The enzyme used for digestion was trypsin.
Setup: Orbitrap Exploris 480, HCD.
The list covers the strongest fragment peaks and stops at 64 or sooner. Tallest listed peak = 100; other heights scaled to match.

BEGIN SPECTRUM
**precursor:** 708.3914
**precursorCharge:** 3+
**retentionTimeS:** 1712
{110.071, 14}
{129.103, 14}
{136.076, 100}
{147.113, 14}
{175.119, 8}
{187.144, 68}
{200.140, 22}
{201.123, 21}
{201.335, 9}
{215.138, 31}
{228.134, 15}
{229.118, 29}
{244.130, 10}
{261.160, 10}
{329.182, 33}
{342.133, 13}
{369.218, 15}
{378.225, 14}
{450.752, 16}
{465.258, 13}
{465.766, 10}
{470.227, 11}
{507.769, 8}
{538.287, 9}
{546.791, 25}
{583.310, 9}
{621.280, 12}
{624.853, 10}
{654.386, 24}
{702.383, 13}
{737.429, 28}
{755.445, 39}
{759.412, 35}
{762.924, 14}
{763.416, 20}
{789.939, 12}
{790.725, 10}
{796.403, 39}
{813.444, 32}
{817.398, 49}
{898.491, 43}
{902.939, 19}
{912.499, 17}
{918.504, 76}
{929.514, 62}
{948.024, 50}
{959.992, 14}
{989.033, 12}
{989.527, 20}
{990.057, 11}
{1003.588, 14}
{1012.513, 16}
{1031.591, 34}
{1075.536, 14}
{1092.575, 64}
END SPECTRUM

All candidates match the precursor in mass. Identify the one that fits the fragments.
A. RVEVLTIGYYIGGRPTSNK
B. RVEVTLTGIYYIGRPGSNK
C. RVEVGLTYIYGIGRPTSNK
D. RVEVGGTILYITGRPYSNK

RVEVGLTYIYGIGRPTSNK, listed as C. The b and y ion matches total 10 for A, 3 for B, 14 for C and 4 for D.

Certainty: almost certain, 99%
Annotated peaks:
147.113 → y1
261.160 → y2
702.383 → y6
759.412 → y7
929.514 → y9
465.258 → y9++
1092.575 → y10
546.791 → y10++
654.386 → b6
755.445 → b7
378.225 → b7++
918.504 → b8
1031.591 → b9
989.033 → b18++
129.103 → y1-H2O
244.130 → y2-NH3
912.499 → y9-NH3
1075.536 → y10-NH3
538.287 → y10-NH3++
737.429 → b7-H2O
369.218 → b7-H2O++
450.752 → b8-H2O++
1003.588 → a9
187.144 → internal LT-CO
201.123 → internal VE-CO
215.138 → internal LT
228.134 → internal GIG
229.118 → internal VE
136.076 → Imm-Y
989.527 → b18++ isotope